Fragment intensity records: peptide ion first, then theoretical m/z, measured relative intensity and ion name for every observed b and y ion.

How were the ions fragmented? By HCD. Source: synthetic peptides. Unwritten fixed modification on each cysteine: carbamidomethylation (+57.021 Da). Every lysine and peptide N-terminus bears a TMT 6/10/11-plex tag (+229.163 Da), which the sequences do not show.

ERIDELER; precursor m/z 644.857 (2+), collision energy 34
175.119 : 999 (y1)
304.162 : 30 (y2)
359.213 : 80 (b1)
372.216 : 100 (b4^2+)
417.246 : 210 (y3)
436.737 : 50 (b5^2+)
465.754 : 200 (y7^2+)
515.314 : 50 (b2)
546.288 : 529 (y4)
557.801 : 120 (b7^2+)
661.315 : 30 (y5)
743.425 : 470 (b4)
774.399 : 60 (y6)
872.468 : 120 (b5)
930.500 : 20 (y7)
985.552 : 40 (b6)
1114.594 : 240 (b7)

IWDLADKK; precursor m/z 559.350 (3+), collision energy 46
343.254 : 689 (b1)
367.270 : 420 (y2^2+)
376.276 : 529 (y1)
424.784 : 70 (y3^2+)
460.302 : 80 (y4^2+)
516.845 : 260 (y5^2+)
529.334 : 150 (b2)
574.358 : 60 (y6^2+)
644.361 : 999 (b3)
667.398 : 140 (y7^2+)
733.534 : 130 (y2)
757.445 : 220 (b4)
828.482 : 130 (b5)
848.561 : 60 (y3)
919.598 : 90 (y4)
943.509 : 220 (b6)
1032.682 : 50 (y5)

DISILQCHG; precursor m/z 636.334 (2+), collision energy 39
213.098 : 909 (y2)
345.197 : 539 (b1)
373.129 : 250 (y3)
458.281 : 280 (b2)
501.187 : 40 (y4)
545.313 : 959 (b3)
614.271 : 30 (y5)
658.397 : 999 (b4)
771.481 : 569 (b5)
899.540 : 260 (b6)
1059.571 : 40 (b7)

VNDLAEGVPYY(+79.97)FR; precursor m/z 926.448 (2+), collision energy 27
175.119 : 200 (y1)
322.187 : 70 (y2)
329.239 : 310 (b1)
443.282 : 90 (b2)
558.308 : 809 (b3)
565.217 : 60 (y3)
671.393 : 190 (b4)
742.430 : 170 (b5)
825.333 : 999 (y5)
871.472 : 360 (b6)
924.402 : 60 (y6)
928.494 : 200 (b7)
981.423 : 310 (y7)
1027.562 : 669 (b8)
1110.466 : 80 (y8)
1181.503 : 110 (y9)
1294.587 : 300 (y10)
1523.657 : 100 (y12)
1677.776 : 40 (b12)

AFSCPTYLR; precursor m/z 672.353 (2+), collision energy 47
175.119 : 999 (y1)
288.203 : 120 (y2)
301.207 : 749 (b1)
448.276 : 539 (b2)
451.266 : 80 (y3)
535.308 : 559 (b3)
649.367 : 140 (y5)
695.338 : 460 (b4)
792.391 : 40 (b5)
809.397 : 30 (y6)
893.439 : 50 (b6)
896.429 : 40 (y7)
1043.498 : 20 (y8)

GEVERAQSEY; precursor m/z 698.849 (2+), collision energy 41
182.081 : 324 (y1)
287.192 : 182 (b1)
398.156 : 65 (y3)
400.727 : 441 (b5^2+)
416.234 : 818 (b2)
436.245 : 91 (b6^2+)
500.275 : 143 (b7^2+)
515.303 : 999 (b3)
543.791 : 91 (b8^2+)
608.312 : 246 (b9^2+)
644.345 : 895 (b4)
753.353 : 337 (y6)
871.484 : 130 (b6)
882.395 : 91 (y7)
981.464 : 324 (y8)
1110.506 : 78 (y9)

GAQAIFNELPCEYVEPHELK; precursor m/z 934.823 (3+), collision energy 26
120.081 : 20 (Imm-F)
358.229 : 20 (b2)
376.276 : 130 (y1)
378.234 : 120 (y4^2+)
426.761 : 629 (y5^2+)
486.287 : 40 (b3)
489.360 : 130 (y2)
491.282 : 90 (y6^2+)
540.816 : 80 (y7^2+)
557.324 : 100 (b4)
618.402 : 130 (y3)
622.348 : 90 (y8^2+)
670.409 : 330 (b5)
686.869 : 40 (y9^2+)
755.461 : 90 (y4)
766.884 : 10 (y10^2+)
815.411 : 849 (y11^2+)
817.477 : 170 (b6)
852.514 : 849 (y5)
871.953 : 120 (y12^2+)
931.520 : 90 (b7)
936.474 : 20 (y13^2+)
981.557 : 300 (y6)
993.496 : 30 (y14^2+)
1060.562 : 360 (b8)
1067.030 : 40 (y15^2+)
1080.625 : 140 (y7)
1093.033 : 40 (b17^2+)
1123.572 : 10 (y16^2+)
1157.554 : 80 (b18^2+)
1173.646 : 999 (b9)
1214.096 : 70 (b19^2+)
1223.120 : 10 (y18^2+)
1243.688 : 80 (y8)
1372.731 : 30 (y9)
1430.730 : 20 (b11)
1532.762 : 30 (y10)
1559.773 : 40 (b12)
1629.814 : 230 (y11)
1722.836 : 20 (b13)
1821.904 : 30 (b14)
1950.947 : 60 (b15)

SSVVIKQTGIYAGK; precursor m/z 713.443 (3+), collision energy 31
317.202 : 190 (b1)
376.276 : 330 (y1)
404.234 : 130 (b2)
433.297 : 390 (y2)
503.303 : 270 (b3)
504.334 : 400 (y3)
536.860 : 460 (b6^2+)
600.889 : 589 (b7^2+)
602.371 : 280 (b4)
651.413 : 569 (b8^2+)
667.398 : 759 (y4)
679.924 : 579 (b9^2+)
715.455 : 190 (b5)
736.466 : 999 (b10^2+)
768.979 : 290 (y10^2+)
780.482 : 160 (y5)
817.998 : 529 (b11^2+)
818.514 : 659 (y11^2+)
837.503 : 490 (y6)
853.516 : 370 (b12^2+)
868.048 : 170 (y12^2+)
882.027 : 130 (b13^2+)
911.564 : 310 (y13^2+)
938.551 : 410 (y7)
1066.609 : 240 (y8)
1072.713 : 40 (b6)
1423.867 : 50 (y9)

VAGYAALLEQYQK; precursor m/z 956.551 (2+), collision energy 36
329.239 : 859 (b1)
376.276 : 819 (y1)
400.276 : 519 (b2)
457.297 : 470 (b3)
504.334 : 440 (y2)
519.295 : 40 (y6^2+)
620.361 : 609 (b4)
667.398 : 460 (y3)
691.398 : 779 (b5)
762.435 : 999 (b6)
795.456 : 410 (y4)
875.519 : 789 (b7)
924.499 : 420 (y5)
988.603 : 380 (b8)
1037.583 : 380 (y6)
1117.646 : 350 (b9)
1150.667 : 250 (y7)
1221.704 : 240 (y8)
1245.704 : 230 (b10)
1292.741 : 210 (y9)
1408.767 : 80 (b11)
1455.804 : 60 (y10)
1512.826 : 150 (y11)
1536.826 : 70 (b12)
1583.863 : 220 (y12)

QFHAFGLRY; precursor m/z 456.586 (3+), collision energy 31
120.081 : 140 (Imm-F)
182.081 : 20 (y1)
321.682 : 529 (b3^2+)
357.200 : 140 (b4^2+)
358.229 : 450 (b1)
432.230 : 50 (y7^2+)
451.266 : 20 (y3)
459.245 : 60 (b6^2+)
505.297 : 999 (b2)
508.288 : 330 (y4)
642.356 : 120 (b3)
655.356 : 719 (y5)
713.393 : 30 (b4)
726.393 : 789 (y6)
863.452 : 40 (y7)
1010.521 : 10 (y8)

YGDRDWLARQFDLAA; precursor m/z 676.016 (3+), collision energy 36
161.092 : 333 (y2)
361.195 : 250 (b4^2+)
393.234 : 83 (b1)
418.709 : 999 (b5^2+)
511.748 : 83 (b6^2+)
565.282 : 583 (b3)
568.290 : 208 (b7^2+)
603.809 : 333 (b8^2+)
681.859 : 167 (b9^2+)
731.383 : 625 (y12^2+)
817.408 : 83 (y14^2+)
836.410 : 83 (b5)
876.936 : 333 (b12^2+)
891.468 : 125 (y8)
933.478 : 83 (b13^2+)
968.997 : 42 (b14^2+)
1004.552 : 42 (y9)
1190.632 : 291 (y10)
1305.659 : 83 (y11)